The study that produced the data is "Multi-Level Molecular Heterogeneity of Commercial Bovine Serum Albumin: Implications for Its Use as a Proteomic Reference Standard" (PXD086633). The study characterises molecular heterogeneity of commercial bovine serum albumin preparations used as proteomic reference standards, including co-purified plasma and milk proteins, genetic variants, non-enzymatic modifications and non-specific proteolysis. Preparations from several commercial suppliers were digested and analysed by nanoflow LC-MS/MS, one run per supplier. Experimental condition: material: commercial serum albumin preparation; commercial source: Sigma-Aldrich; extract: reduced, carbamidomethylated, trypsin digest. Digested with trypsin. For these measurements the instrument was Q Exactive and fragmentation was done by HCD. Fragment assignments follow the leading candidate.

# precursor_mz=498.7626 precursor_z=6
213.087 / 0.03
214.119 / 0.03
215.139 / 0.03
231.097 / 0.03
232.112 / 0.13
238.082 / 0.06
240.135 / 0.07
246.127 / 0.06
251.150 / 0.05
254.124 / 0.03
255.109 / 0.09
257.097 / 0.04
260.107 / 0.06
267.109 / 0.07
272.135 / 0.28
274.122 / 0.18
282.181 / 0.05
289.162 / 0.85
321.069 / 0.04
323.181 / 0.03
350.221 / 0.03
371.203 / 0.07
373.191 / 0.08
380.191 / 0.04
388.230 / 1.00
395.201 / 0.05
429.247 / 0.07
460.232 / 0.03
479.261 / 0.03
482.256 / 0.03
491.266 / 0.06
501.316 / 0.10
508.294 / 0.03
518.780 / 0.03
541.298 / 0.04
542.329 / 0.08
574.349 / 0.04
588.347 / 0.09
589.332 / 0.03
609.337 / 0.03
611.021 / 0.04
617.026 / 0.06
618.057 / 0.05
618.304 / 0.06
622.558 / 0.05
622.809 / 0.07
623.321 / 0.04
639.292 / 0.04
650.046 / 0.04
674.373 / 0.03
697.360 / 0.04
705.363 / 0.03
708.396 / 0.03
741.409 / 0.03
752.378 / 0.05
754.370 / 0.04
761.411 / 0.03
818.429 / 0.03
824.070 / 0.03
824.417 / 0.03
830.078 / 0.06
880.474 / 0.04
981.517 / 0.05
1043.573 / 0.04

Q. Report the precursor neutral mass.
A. The calculation (m/z − 1.00728) × 6 returns 2986.532 Da.

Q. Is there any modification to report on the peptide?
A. The answer is yes: carbamidomethylation on C2, carbamidomethylation on C17 and carbamidomethylation on C18.

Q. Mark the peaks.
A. 289.162 is y2 +NR, 388.230 is y3 +V, 501.316 is y4 +L, 588.347 is y5 +S, 818.429 is y7 +TE, 274.122 is b2 +LC(cam), 373.191 is b3 +V, 752.378 is b6 +LHE, 880.474 is b7 +K, 981.517 is b8 +T, 491.266 is b8++, 589.332 is b10++ +PV, 697.360 is b12++ +SE, 761.411 is b13++ +K, 272.135 is y2-NH3, 371.203 is y3-NH3, 482.256 is b8-H2O++, 246.127 is a2, 213.087 is int(TE-H2O), 214.119 is int(VN), 231.097 is int(TE), 232.112 is int(C(cam)V-CO), 251.150 is int(LH), 260.107 is int(C(cam)V), 267.109 is int(HE), 321.069 is int(C(cam)C(cam)), 350.221 is int(VLH), 380.191 is int(LHE), 479.261 is int(VLHE), 541.298 is int(PVSEK)

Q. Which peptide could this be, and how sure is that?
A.
* LC(cam)VLHEKTPVSEKVTKC(cam)C(cam)TESLVNR, almost certain, 99%

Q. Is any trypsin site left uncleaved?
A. The peptide has 3, after K7, K13 and K16.

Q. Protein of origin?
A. Albumin (ALB, P02769), residues 483 to 507.